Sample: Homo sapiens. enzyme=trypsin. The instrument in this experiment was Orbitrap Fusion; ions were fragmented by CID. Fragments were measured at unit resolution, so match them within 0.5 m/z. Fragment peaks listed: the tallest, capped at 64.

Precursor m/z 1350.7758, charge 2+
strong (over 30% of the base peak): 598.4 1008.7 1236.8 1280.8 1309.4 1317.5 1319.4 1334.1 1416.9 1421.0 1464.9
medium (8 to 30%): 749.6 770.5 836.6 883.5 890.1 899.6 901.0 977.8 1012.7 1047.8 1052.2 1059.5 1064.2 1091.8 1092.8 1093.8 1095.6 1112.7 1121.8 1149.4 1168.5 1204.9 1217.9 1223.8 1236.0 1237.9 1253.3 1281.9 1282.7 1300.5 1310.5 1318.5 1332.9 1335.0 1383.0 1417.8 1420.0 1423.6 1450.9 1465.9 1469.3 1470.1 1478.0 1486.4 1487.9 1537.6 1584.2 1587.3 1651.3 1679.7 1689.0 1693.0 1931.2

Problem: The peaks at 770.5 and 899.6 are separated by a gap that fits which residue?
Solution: They sit 129.1 apart, and that matches glutamate (E) (residue mass 129.0).

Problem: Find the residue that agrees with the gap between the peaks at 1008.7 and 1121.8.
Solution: Taking the difference yields 113.1, in agreement with leucine or isoleucine (L/I), residue mass 113.1.

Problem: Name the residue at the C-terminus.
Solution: K, lysine.

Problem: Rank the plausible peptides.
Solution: [TMTpro]-VK[TMTpro]GDLDIAGPNLEGDFK[TMTpro]
Match probability: 99%

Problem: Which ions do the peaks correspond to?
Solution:
- y2, 598.4
- y4, 770.5
- y5, 899.6
- y6, 1012.7
- y8, 1223.8
- y9, 1280.8
- y11, 1464.9
- y13, 1693.0
- y16^2, 1149.4
- b4, 1008.7
- b5, 1121.8
- b6, 1236.8
- b8, 1421.0
- b9, 1478.0
- b11, 1689.0
- b13, 1931.2
- b15^2, 1052.2
- b7-NH3, 1332.9
- b6 isotope, 1237.9
- y9 isotope, 1281.9
- y11 isotope, 1465.9

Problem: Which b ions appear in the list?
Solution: b4, b5, b6, b8, b9, b11, b13 and b15.

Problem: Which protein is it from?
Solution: Neuroblast differentiation-associated protein AHNAK (AHNAK, Q09666), residues 3429 to 3445.